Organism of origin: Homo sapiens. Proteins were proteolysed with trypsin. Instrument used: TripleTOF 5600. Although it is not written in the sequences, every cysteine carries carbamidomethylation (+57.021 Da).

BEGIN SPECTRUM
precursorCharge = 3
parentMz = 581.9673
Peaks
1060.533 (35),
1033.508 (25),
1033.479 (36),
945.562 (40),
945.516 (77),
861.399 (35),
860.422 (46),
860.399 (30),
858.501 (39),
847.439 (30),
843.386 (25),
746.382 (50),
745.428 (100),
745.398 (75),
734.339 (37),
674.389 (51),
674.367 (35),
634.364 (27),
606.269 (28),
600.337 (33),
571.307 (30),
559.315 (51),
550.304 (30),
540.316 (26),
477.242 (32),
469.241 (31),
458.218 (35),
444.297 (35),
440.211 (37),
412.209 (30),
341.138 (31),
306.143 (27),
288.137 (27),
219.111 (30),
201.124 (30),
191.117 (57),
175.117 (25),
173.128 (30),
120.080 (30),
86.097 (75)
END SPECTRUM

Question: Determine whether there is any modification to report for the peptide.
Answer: No modification to report.

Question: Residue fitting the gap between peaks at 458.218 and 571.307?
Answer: The distance between the peaks is 113.089, which fits the residue mass of leucine or isoleucine (L/I), 113.084.

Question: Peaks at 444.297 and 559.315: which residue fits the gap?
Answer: A difference of 115.018 is observed; it matches aspartate (D), residue mass 115.027.

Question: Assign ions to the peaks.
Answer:
- 86.097: imm. L/I
- 745.398: y7
- 559.315: y5
- 440.211: b5-H2O
- 444.297: y4
- 1060.533: y10
- 458.218: b5
- 341.138: b4-H2O
- 860.399: y8
- 571.307: b6
- 175.117: y1
- 843.386: y8-NH3

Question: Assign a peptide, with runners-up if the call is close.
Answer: EATGVLLSIDGEDGIVR
P(correct): 0.99

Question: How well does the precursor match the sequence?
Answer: That is an error of -14.3 ppm, since the calculated m/z is 581.9756.

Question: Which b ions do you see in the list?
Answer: b5 and b6.

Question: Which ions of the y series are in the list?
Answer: y1, y4, y5, y7, y8 and y10.